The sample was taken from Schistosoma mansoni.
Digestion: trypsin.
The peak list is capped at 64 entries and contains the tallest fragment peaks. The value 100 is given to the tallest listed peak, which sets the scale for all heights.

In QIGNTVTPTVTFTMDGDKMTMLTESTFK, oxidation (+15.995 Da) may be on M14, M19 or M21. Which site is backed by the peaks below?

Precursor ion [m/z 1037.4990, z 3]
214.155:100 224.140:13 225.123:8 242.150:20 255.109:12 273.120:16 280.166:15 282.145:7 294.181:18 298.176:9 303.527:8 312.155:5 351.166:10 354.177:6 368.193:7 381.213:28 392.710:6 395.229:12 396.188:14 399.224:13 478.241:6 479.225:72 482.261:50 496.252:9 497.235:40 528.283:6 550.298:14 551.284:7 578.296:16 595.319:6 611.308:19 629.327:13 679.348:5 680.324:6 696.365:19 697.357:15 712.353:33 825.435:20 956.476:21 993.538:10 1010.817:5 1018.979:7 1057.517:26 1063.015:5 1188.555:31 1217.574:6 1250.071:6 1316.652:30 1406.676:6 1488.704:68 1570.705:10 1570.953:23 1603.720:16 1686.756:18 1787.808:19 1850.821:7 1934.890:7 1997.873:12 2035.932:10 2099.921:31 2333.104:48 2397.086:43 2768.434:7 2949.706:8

Take y10+ at 1188.555, y11+ at 1316.652 and y13+ at 1488.704: this evidence fits M14 and not M19. Judged by y10+ at 1188.555, y11+ at 1316.652 and y13+ at 1488.704, the fit is to M14 and not to M21. The location is M14: QIGNTVTPTVTFTM[Oxidation]DGDKMTMLTESTFK.

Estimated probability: 99%
Peaks accounted for: 294.181 y2+, 395.229 y3+, 482.261 y4+, 611.308 y5+, 712.353 y6+, 825.435 y7+, 956.476 y8+, 1057.517 y9+, 1188.555 y10+, 1316.652 y11+, 1488.704 y13+, 1603.720 y14+, 2099.921 y18+, 2397.086 y21+, 1406.676 y25++, 242.150 b2+, 1787.808 y16-CH4SO+, 1934.890 y17-CH4SO+, 2333.104 y21-CH4SO+, 224.140 b2-H2O+, 225.123 b2-NH3+, 282.145 b3-NH3+, 396.188 b4-NH3+, 496.252 b5-H2O+, 497.235 b5-NH3+, 595.319 b6-H2O+, 696.365 b7-H2O+, 697.357 b7-NH3+, 993.538 b10-H2O+, 2035.932 b19-H2O+, 1018.979 b19-NH3++, 214.155 a2+, 255.109 internal GNT-H2O, 273.120 internal GNT, 280.166 internal VTP-H2O, 298.176 internal VTP, 399.224 internal TVTP